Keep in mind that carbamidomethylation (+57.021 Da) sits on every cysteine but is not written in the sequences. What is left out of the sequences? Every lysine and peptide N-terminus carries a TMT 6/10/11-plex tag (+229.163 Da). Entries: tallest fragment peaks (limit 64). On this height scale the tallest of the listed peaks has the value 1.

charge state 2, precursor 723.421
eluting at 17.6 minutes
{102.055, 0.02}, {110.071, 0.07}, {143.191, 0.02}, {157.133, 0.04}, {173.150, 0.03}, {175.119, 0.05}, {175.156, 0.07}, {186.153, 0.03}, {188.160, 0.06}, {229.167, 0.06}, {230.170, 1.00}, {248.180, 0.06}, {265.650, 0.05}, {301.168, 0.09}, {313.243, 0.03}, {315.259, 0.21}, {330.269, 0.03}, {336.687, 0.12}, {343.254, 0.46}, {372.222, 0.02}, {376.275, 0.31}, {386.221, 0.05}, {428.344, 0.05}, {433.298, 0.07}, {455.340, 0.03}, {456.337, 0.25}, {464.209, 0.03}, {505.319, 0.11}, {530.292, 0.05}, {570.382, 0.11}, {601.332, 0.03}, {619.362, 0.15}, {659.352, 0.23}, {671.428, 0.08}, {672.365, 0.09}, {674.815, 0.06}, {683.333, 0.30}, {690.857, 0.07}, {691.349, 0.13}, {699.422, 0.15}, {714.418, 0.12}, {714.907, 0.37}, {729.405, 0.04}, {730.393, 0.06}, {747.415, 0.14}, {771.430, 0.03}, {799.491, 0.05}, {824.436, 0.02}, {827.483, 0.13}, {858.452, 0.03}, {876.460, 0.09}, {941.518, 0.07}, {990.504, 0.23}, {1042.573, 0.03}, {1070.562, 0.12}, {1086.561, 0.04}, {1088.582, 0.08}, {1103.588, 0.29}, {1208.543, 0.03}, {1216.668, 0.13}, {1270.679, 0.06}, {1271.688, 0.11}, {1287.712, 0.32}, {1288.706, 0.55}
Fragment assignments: 376.275 -> y1, 505.319 -> y2, 619.362 -> y3, 747.415 -> y4, 876.460 -> y5, 990.504 -> y6, 1103.588 -> y7, 343.254 -> b1, 456.337 -> b2, 570.382 -> b3, 699.422 -> b4, 827.483 -> b5, 941.518 -> b6, 1070.562 -> b7, 729.405 -> y4-H2O, 730.393 -> y4-NH3, 858.452 -> y5-H2O, 1086.561 -> y7-NH3, 315.259 -> a1, 428.344 -> a2, 671.428 -> a4, 799.491 -> a5, 1042.573 -> a7, 714.418 -> precursor-H2O(2+), 714.907 -> precursor-NH3(2+), 102.055 -> imm E, 230.170 -> intact tag
Best match: LLNEQNEK
Posterior probability: 99%
Bonds covered: 7 of 7; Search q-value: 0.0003; Residues whose order the peaks leave open: none

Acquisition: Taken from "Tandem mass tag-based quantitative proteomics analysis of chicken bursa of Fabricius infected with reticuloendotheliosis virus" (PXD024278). The sample was obtained from Gallus gallus. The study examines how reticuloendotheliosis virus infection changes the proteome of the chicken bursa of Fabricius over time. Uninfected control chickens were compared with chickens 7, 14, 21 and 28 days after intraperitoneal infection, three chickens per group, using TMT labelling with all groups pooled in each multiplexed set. Experimental condition: strain: specific-pathogen-free chicken; material: bursa of Fabricius; fraction: 8. The enzyme used for digestion was trypsin. Measured on Q Exactive Plus (HCD).